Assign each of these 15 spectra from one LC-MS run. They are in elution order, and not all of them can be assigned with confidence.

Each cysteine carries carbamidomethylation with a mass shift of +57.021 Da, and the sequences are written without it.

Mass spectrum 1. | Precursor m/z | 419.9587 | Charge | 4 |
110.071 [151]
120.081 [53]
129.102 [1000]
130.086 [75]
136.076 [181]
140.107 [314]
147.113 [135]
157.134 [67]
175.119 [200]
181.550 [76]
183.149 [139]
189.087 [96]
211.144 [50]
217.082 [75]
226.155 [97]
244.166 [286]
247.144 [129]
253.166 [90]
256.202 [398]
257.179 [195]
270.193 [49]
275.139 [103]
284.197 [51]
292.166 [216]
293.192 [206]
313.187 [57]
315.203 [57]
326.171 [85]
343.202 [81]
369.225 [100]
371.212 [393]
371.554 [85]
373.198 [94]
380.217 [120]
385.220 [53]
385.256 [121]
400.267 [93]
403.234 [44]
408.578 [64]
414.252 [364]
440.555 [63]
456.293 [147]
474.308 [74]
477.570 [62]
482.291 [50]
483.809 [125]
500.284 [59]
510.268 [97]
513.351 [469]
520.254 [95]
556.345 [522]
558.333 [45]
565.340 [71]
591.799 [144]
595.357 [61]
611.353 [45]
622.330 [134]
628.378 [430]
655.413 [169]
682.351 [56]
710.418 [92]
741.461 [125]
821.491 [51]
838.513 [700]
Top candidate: TQQHYYERDPK(+56.03)R
Assignment confidence: 40%
Precursor neutral mass: 1675.806 Da
Peak labels:
110.071: imm. H
136.076: imm. Y
175.119: y1
440.555: y9+++
456.293: y3
510.268: y7++
591.799: y8++

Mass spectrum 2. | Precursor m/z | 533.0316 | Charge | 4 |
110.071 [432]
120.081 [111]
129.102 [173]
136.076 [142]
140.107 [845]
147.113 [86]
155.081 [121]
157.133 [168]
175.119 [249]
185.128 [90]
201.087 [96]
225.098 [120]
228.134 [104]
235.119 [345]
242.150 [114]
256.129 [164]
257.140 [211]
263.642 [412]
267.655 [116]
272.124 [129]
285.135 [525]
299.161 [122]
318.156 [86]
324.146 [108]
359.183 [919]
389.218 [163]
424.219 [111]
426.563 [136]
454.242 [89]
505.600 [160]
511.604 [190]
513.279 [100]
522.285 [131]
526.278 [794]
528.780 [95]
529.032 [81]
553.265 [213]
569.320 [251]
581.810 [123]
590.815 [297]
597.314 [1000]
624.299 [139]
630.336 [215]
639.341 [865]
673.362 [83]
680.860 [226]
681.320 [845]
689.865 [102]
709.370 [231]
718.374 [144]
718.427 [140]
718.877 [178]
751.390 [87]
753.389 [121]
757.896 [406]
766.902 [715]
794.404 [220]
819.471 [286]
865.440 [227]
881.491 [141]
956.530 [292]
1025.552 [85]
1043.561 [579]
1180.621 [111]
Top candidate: HFGK(+56.03)APGTPHSHTK(+56.03)PYVR
Assignment confidence: 90%
Theoretical neutral mass: 2128.0966 Da; Mass error: +0.3 ppm; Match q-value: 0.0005; Precursor neutral mass: 2128.097 Da
Peak labels:
110.071: imm. H
120.081: imm. F
136.076: imm. Y
155.081: internal PG
175.119: y1
225.098: internal HS
235.119: internal PH
242.150: internal GK(+56.03)
256.129: internal PGT
257.140: a2
263.642: b4++
267.655: y4++
285.135: b2
299.161: b5++
324.146: b3-H2O
389.218: internal FGK(+56.03)
426.563: y10+++
511.604: y13+++
513.279: y8-H2O++
522.285: y8++
526.278: b4
528.780: precursor-NH3++++
529.032: precursor-NH3++++ iso1
569.320: a5
581.810: y9-H2O++
590.815: y9++
597.314: b5
630.336: y10-H2O++
639.341: y10++
680.860: y11-H2O++
689.865: y11++
709.370: y12-H2O++
718.374: y12++
718.427: y5
718.877: y12++ iso1
751.390: b7
757.896: y13-H2O++
766.902: y13++
819.471: y6
956.530: y7
1025.552: y8-H2O
1043.561: y8
1180.621: y9

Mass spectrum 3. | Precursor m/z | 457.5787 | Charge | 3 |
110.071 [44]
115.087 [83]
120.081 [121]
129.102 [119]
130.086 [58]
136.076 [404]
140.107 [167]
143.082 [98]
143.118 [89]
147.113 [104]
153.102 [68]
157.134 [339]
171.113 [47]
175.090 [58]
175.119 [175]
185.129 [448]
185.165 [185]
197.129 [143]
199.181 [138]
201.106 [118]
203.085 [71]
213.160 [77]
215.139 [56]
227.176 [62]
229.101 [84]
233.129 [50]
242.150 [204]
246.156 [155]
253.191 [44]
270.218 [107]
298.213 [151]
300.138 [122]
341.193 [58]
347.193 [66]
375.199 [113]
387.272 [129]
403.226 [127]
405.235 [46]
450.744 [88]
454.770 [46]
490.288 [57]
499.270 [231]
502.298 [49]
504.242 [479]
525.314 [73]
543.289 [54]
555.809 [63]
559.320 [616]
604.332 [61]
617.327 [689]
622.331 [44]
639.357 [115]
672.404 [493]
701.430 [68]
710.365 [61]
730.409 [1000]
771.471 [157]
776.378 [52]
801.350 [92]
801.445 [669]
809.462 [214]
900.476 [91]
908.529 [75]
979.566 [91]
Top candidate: YPMAVGLNK(+56.03)GHK
Assignment confidence: 75%
Precursor neutral mass: 1369.714 Da
Peak labels:
110.071: imm. H
129.102: y1-H2O
130.086: y1-NH3
136.076: imm. Y
147.113: y1
233.129: a2
341.193: y3
403.226: y11+++
405.235: y7++
454.770: y8++
490.288: y9++
525.314: y4
555.809: y10++
604.332: y11++
622.331: y5-NH3
639.357: y5
809.462: y7
908.529: y8
979.566: y9

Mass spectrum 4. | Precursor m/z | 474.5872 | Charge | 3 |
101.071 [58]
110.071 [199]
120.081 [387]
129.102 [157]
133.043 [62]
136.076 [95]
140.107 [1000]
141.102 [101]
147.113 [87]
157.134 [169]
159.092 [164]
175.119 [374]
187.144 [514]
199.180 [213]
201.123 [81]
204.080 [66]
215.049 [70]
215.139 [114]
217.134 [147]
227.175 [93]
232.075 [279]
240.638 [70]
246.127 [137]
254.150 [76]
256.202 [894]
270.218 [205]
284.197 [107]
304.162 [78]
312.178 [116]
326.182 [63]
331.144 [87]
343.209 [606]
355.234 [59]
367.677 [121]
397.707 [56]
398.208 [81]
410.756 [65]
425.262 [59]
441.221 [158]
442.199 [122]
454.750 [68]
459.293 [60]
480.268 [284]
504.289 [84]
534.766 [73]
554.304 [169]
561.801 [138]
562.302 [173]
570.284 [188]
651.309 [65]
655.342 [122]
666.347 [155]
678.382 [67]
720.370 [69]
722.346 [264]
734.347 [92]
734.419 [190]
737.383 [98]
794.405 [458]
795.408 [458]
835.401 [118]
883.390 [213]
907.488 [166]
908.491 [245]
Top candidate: K(+56.03)VACIGAWHPAR
Assignment confidence: 85%
Theoretical neutral mass: 1420.7398 Da; Mass error: -0.0 ppm; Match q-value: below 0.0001; Precursor neutral mass: 1420.740 Da
Peak labels:
110.071: imm. H
133.043: imm. C(cam)
157.134: a1
159.092: imm. W
175.119: y1
240.638: y4++
256.202: a2
284.197: b2
326.182: y3-NH3
331.144: internal VAC
343.209: y3
355.234: b3
397.707: y7++
480.268: y4
666.347: y5
737.383: y6
794.405: y7
795.408: y7 iso1
907.488: y8

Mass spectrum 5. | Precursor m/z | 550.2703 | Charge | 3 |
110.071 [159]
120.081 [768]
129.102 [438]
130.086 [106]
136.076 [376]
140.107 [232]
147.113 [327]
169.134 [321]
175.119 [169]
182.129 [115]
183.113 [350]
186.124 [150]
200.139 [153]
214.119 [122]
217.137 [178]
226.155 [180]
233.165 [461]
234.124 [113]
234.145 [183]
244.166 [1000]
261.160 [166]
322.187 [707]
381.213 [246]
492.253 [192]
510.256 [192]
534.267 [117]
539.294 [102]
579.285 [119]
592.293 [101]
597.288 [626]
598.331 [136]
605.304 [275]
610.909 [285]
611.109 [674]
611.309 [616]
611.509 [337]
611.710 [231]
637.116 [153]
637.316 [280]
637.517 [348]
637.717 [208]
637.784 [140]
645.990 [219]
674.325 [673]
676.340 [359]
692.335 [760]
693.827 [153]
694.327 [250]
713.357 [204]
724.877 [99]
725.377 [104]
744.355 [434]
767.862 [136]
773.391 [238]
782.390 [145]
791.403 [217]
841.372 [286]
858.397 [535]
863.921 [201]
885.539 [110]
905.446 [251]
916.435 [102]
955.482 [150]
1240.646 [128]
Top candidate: K(+56.03)HPDASVNFSEFSK
Assignment confidence: 90%
Theoretical neutral mass: 1647.7893 Da; Mass error: -0.1 ppm; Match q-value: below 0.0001; Precursor neutral mass: 1647.789 Da
Peak labels:
110.071: imm. H
120.081: imm. F
129.102: y1-H2O
130.086: y1-NH3
147.113: y1
186.124: internal VN-CO
214.119: internal VN
234.145: y2
322.187: b2
381.213: y3
510.256: y4
534.267: b4
597.288: y5
605.304: b5
674.325: b6-H2O
692.335: b6
744.355: y6
773.391: b7-H2O
791.403: b7
841.372: y7-NH3
858.397: y7
905.446: b8

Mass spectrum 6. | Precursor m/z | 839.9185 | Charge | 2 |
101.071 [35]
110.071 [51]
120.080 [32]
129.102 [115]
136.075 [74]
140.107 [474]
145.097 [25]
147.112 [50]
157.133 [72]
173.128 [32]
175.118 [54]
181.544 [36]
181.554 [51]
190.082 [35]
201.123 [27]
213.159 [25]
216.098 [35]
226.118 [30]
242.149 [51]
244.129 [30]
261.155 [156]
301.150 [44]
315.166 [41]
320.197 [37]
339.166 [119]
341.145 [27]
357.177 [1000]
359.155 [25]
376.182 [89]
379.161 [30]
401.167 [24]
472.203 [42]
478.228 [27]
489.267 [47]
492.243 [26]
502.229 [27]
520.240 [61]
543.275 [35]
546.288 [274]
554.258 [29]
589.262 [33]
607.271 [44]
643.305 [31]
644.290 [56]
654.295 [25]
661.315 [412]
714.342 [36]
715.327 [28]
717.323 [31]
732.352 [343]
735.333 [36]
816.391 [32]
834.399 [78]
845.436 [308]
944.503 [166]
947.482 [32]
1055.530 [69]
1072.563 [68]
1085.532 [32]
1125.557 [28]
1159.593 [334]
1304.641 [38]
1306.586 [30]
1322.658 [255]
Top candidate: DGK(+56.03)YSQVLAN(+0.98)GLDNK
Assignment confidence: 90%
Theoretical neutral mass: 1677.8210 Da; Mass error: +0.9 ppm; Precursor neutral mass: 1677.822 Da
Peak labels:
101.071: imm. Q
129.102: y1-H2O
136.075: imm. Y
147.112: y1
213.159: internal VL
216.098: internal SQ
242.149: internal GK(+56.03)
244.129: y2-NH3
261.155: y2
315.166: internal SQV
339.166: b3-H2O
357.177: b3
359.155: y3-NH3
376.182: y3
379.161: internal YSQ
401.167: internal N(+0.98)GLD
478.228: internal YSQV
489.267: y4
492.243: a4
502.229: b4-H2O
520.240: b4
546.288: y5
589.262: b5-H2O
607.271: b5
643.305: y6-H2O
644.290: y6-NH3
661.315: y6
714.342: y7-H2O
715.327: y7-NH3
717.323: b6-H2O
732.352: y7
735.333: b6
816.391: b7-H2O
834.399: b7
845.436: y8
944.503: y9
947.482: b8
1055.530: y10-NH3
1072.563: y10
1159.593: y11
1304.641: y12-H2O
1322.658: y12

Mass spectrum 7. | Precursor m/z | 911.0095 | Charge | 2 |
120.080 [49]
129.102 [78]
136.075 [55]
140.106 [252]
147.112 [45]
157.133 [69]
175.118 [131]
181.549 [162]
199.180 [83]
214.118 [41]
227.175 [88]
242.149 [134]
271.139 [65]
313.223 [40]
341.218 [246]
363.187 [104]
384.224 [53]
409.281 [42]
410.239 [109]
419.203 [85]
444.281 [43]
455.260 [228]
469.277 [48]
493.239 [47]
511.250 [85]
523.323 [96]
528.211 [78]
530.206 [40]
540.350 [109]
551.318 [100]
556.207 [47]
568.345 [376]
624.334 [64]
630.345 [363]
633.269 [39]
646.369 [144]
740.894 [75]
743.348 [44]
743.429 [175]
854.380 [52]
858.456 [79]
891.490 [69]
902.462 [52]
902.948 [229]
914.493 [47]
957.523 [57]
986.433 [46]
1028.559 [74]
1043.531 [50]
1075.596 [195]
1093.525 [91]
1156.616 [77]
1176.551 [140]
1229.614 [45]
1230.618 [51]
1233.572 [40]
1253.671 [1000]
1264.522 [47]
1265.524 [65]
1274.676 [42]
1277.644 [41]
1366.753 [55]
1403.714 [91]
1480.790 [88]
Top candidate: K(+56.03)GVNLPGAAVDLPAVSEK
Assignment confidence: 90%
Theoretical neutral mass: 1820.0044 Da; Mass error: +0.0 ppm; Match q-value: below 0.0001; Precursor neutral mass: 1820.004 Da
Peak labels:
129.102: y1-H2O
147.112: y1
157.133: a1
214.118: internal VN
242.149: b2
271.139: internal GVN
313.223: a3
341.218: b3
363.187: y3
384.224: internal GVNL
455.260: b4
511.250: internal PGAAVD
540.350: a5
551.318: b5-NH3
568.345: b5
630.345: y6
743.429: y7
858.456: y8
957.523: y9
1028.559: y10
1156.616: y12
1253.671: y13
1366.753: y14
1480.790: y15

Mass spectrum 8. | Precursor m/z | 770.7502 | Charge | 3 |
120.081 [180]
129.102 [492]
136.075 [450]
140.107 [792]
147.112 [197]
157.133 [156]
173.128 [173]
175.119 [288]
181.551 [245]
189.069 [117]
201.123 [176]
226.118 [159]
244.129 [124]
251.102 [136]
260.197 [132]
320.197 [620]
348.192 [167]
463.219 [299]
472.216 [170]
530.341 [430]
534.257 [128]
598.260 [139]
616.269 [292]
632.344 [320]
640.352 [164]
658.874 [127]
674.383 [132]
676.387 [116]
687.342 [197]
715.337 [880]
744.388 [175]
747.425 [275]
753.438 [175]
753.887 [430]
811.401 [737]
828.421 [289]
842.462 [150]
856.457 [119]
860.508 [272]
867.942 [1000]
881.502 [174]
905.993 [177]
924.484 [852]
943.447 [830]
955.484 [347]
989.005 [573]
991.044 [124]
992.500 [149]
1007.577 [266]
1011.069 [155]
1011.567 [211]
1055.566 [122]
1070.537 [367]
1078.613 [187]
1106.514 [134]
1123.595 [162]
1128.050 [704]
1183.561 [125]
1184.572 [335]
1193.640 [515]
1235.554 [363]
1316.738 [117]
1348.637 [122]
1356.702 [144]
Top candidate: MGTPYLQK(+56.03)VLNQQLTNHIR
Assignment confidence: 30%
Precursor neutral mass: 2309.229 Da
Peak labels:
136.075: imm. Y
175.119: y1
189.069: b2
640.352: y5
674.383: y16+++
753.438: y6
881.502: y7
1011.069: y16++
1011.567: y16++ iso1
1123.595: y9

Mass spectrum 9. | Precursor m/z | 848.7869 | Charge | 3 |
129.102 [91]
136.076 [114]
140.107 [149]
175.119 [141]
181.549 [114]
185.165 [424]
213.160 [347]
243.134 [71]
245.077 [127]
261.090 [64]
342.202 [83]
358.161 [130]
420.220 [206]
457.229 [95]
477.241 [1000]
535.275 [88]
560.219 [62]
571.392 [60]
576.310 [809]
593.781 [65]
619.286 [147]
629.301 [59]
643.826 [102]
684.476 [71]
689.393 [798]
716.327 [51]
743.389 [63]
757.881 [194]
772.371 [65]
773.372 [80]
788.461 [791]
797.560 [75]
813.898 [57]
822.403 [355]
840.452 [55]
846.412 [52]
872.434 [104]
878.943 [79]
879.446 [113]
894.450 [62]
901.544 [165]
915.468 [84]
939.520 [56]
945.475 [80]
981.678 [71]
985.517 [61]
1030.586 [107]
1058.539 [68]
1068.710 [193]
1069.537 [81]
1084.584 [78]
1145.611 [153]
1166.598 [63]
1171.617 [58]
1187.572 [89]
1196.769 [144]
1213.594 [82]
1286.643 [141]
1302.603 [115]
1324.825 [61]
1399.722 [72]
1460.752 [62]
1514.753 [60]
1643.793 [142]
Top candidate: VLEDSDLKK(+56.03)SDIDEIVLVGGSTR
Assignment confidence: 65%
Not ruled out: VLEDSDLK(+56.03)KSDIDEIVLVGGSTR (prob. 20%)
Precursor neutral mass: 2543.339 Da
Peak labels for the leading candidate:
175.119: y1
185.165: a2
213.160: b2
243.134: internal LE
245.077: internal ED
342.202: b3
358.161: internal LED
420.220: y4
457.229: b4
477.241: y5
576.310: y6
643.826: b11++
689.393: y7
757.881: b13++
772.371: b7
788.461: y8
813.898: b14-NH3++
822.403: b14++
878.943: b15++
879.446: b15++ iso1
901.544: y9
1030.586: y10
1084.584: b9
1145.611: y11
1166.598: y21++
1171.617: b10
1286.643: b11
1399.722: b12
1460.752: y14
1514.753: b13
1643.793: b14

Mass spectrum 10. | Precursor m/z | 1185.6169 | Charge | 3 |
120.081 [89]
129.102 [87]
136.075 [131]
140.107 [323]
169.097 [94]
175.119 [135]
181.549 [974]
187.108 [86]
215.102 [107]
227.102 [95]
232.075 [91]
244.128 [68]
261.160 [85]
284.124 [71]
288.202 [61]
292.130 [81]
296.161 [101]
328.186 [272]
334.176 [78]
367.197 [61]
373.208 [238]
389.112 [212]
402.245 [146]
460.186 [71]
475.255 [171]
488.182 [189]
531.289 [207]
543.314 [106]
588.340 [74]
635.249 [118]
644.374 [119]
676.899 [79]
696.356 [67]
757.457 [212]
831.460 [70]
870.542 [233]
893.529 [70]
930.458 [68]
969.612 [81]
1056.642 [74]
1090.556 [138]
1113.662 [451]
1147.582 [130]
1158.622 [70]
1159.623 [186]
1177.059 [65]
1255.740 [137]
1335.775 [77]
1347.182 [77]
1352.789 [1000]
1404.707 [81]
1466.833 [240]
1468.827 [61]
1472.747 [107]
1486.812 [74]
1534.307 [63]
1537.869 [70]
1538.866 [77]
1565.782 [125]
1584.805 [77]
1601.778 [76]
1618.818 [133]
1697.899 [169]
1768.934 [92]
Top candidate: DVLFLKDCVGPEVEK(+56.03)ACANPAAGSVILLENLR isolated at M+1
Assignment confidence: 90%
Theoretical neutral mass: 3552.8320 Da; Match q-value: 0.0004; Precursor neutral mass: 3553.829 Da (M+1 peak)
Peak labels:
120.081: imm. F
169.097: internal PA
175.119: y1
187.108: a2
215.102: b2
227.102: internal PE
232.075: internal AC
244.128: internal KD
261.160: internal LF
284.124: internal GPE
288.202: y2
328.186: b3
402.245: y3
475.255: b4
531.289: y4
588.340: b5
644.374: y5
676.899: y13++
757.457: y6
831.460: b7
870.542: y7
969.612: y8
1056.642: y9
1090.556: b9
1113.662: y10
1147.582: b10
1177.059: b21-NH3++
1255.740: y12
1335.775: y13-NH3
1352.789: y13
1466.833: y14
1472.747: b13
1537.869: y15
1538.866: y15 iso1
1601.778: b14
1697.899: y16
1768.934: y17

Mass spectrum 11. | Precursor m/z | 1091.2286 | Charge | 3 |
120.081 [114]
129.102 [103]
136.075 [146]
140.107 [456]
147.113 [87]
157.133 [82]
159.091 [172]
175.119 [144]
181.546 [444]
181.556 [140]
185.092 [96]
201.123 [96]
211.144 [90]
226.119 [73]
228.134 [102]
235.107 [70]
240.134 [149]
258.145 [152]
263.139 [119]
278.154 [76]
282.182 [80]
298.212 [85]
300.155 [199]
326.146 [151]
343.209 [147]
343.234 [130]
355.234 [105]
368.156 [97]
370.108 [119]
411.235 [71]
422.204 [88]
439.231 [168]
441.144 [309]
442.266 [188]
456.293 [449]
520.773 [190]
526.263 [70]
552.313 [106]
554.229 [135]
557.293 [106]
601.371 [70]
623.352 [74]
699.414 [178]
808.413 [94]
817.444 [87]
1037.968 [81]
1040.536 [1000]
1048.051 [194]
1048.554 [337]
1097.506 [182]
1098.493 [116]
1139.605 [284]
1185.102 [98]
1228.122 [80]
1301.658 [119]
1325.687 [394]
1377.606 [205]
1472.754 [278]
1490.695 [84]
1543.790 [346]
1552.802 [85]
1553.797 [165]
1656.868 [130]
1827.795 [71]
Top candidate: ISGIK(+56.03)DFSWSPGGNIIAFWVPEDKDIPAR
Assignment confidence: 90%
Theoretical neutral mass: 3270.6713 Da; Mass error: -2.3 ppm; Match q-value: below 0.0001; Precursor neutral mass: 3270.664 Da
Peak labels:
120.081: imm. F
159.091: imm. W
175.119: y1
185.092: internal SP
201.123: b2
211.144: internal IP
228.134: internal NI
235.107: internal FS
240.134: b3-H2O
258.145: b3
282.182: internal IPA
298.212: internal IK(+56.03)
300.155: internal K(+56.03)D
326.146: internal PGGN
343.209: y3
355.234: internal GIK(+56.03)
439.231: internal PGGNI
442.266: internal SGIK(+56.03)
456.293: y4
520.773: y9++
552.313: internal PGGNII
699.414: y6
808.413: b15++
817.444: b7
1040.536: y9
1048.051: y19++
1048.554: y19++ iso1
1139.605: y10
1228.122: y22++
1301.658: y23++
1325.687: y11
1472.754: y12
1543.790: y13
1656.868: y14

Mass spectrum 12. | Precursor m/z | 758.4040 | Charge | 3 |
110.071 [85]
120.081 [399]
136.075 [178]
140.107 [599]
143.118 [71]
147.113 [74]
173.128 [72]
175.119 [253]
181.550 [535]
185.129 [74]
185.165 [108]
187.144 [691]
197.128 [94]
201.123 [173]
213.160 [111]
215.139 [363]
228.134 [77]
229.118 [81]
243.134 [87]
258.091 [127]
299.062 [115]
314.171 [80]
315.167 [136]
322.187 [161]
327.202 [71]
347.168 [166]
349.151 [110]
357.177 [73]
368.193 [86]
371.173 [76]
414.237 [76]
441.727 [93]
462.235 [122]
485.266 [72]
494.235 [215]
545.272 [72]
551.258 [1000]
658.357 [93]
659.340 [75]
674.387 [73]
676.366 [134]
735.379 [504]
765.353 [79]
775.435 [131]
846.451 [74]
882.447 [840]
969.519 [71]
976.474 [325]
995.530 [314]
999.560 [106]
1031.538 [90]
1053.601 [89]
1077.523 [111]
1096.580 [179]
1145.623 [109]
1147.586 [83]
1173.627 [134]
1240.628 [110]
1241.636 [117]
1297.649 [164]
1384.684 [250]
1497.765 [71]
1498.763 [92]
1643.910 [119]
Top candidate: TLFSNIVLSGGSTLFK(+56.03)GFGDR isolated at M+1
Assignment confidence: 90%
Theoretical neutral mass: 2271.1899 Da; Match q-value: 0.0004; Precursor neutral mass: 2272.190 Da (M+1 peak)
Peak labels:
120.081: imm. F
173.128: internal LS-CO
175.119: y1
185.165: internal IV-CO
187.144: a2
197.128: b2-H2O
201.123: internal LS
213.160: internal IV
215.139: b2
228.134: internal NI
315.167: internal SNI
327.202: internal NIV
347.168: y3
349.151: internal FSN
368.193: y6++
414.237: internal SNIV
441.727: y7++
462.235: internal LFSN
494.235: y4
545.272: b5-H2O
551.258: y5
658.357: b6-H2O
659.340: b6-NH3
676.366: b6
735.379: y6
775.435: b7
846.451: y16-H2O++
882.447: y7
995.530: y8
1096.580: y9
1240.628: y11
1241.636: y11 iso1
1297.649: y12
1384.684: y13
1497.765: y14
1498.763: y14 iso1

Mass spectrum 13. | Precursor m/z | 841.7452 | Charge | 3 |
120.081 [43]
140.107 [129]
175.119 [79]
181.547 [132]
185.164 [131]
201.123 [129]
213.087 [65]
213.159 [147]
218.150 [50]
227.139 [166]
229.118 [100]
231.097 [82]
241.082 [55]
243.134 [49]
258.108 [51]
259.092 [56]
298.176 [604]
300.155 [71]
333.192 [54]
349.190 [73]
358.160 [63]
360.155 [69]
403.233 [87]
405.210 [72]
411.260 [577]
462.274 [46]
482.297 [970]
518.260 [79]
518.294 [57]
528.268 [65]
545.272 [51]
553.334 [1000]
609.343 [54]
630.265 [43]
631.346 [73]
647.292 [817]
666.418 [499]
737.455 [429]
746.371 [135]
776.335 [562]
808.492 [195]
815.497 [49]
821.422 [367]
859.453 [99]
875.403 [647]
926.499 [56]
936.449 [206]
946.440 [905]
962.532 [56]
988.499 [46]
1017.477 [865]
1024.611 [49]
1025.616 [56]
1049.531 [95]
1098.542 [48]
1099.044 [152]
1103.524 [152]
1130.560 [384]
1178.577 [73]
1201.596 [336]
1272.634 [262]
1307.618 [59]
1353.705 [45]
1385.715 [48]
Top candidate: AFK(+56.03)DIDIEDLEELDPDFIMAK
Assignment confidence: 40%
Precursor neutral mass: 2522.214 Da
Peak labels:
120.081: imm. F
201.123: y2-NH3
218.150: y2
349.190: y3
403.233: b3
462.274: y4
518.260: b4
609.343: y5
631.346: b5
746.371: b6
821.422: y7
859.453: b7
936.449: y8
988.499: b8
1049.531: y9
1103.524: b9
1178.577: y10
1307.618: y11

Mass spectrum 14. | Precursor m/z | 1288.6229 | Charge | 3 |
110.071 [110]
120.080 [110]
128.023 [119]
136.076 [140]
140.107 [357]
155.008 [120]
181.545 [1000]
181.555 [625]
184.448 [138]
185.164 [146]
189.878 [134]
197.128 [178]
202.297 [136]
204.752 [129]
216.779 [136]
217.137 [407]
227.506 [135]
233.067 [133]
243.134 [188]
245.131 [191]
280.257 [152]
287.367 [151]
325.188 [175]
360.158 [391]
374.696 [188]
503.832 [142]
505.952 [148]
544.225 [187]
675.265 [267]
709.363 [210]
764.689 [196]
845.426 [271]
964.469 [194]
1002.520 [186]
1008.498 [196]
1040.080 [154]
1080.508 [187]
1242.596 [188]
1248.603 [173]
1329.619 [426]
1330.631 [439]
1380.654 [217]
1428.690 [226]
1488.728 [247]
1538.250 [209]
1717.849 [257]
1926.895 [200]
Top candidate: MLDAEDIVN(+0.98)TARPDEK(+56.03)AIMTYVSSFYHAFSGAQK isolated at M+1
Assignment confidence: 25%
Not ruled out: MLDAEDIVNTARPDEK(+56.03)AIMTYVSSFYHAFSGAQK isolated at M+2 (prob. 10%)
Precursor neutral mass: 3862.847 Da (M+1 peak)
Peak labels for the leading candidate:
110.071: imm. H
120.080: imm. F
136.076: imm. Y
217.137: a2
245.131: b2
360.158: b3
675.265: b6
845.426: y8
1008.498: y9
1242.596: y11
1329.619: y12
1330.631: b12
1428.690: y13
1488.728: y26++
1538.250: y27++
1926.895: b17

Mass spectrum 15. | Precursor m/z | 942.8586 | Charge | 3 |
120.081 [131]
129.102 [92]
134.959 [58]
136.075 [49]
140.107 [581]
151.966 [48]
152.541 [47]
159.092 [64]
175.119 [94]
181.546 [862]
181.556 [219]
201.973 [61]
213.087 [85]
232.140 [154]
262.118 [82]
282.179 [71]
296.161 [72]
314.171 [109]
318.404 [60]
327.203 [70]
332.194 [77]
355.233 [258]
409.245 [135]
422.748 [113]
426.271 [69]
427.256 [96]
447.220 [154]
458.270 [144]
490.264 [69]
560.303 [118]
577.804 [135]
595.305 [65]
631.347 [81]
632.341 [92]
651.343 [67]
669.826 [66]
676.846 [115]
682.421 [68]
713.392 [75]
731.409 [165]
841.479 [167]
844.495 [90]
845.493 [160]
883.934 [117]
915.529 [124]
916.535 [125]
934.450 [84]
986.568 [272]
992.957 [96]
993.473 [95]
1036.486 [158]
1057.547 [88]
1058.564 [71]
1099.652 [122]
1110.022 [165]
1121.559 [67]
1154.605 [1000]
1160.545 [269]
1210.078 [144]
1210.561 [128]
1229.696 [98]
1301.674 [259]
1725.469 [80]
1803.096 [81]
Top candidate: VAK(+56.03)AYAALAALEK(+56.03)LFPDTPLALDANK
Assignment confidence: 85%
Theoretical neutral mass: 2825.5579 Da; Mass error: -1.4 ppm; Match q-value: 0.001; Precursor neutral mass: 2825.554 Da
Peak labels:
120.081: imm. F
129.102: y1-H2O
136.075: imm. Y
213.087: internal PD
282.179: internal PLA
296.161: internal EK(+56.03)-H2O
314.171: internal EK(+56.03)
327.203: internal AK(+56.03)A
332.194: y3
355.233: b3
409.245: b4-NH3
422.748: b8++
426.271: b4
427.256: internal LEK(+56.03)
447.220: y4
458.270: b9++
490.264: internal AK(+56.03)AY
560.303: y5
577.804: y11++
595.305: internal PDTPLA
631.347: y6
651.343: y12++
713.392: b7-H2O
731.409: b7
841.479: y8
844.495: b8
915.529: b9
916.535: b9 iso1
986.568: b10
1057.547: y10
1099.652: b11
1154.605: y11
1301.674: y12

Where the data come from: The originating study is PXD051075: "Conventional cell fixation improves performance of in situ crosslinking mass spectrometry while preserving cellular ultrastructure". The study covers Escherichia coli and Homo sapiens. Conditions of this sample: strain: A549; material: cells; treatment: 4% formaldehyde fixation; dose: 1 mM labeling reagent; time: 30 min labeling; medium: Ham's F-12K with 10% FBS. For digestion, trypsin was used. Fragmentation was carried out by HCD, with Orbitrap Eclipse as the instrument.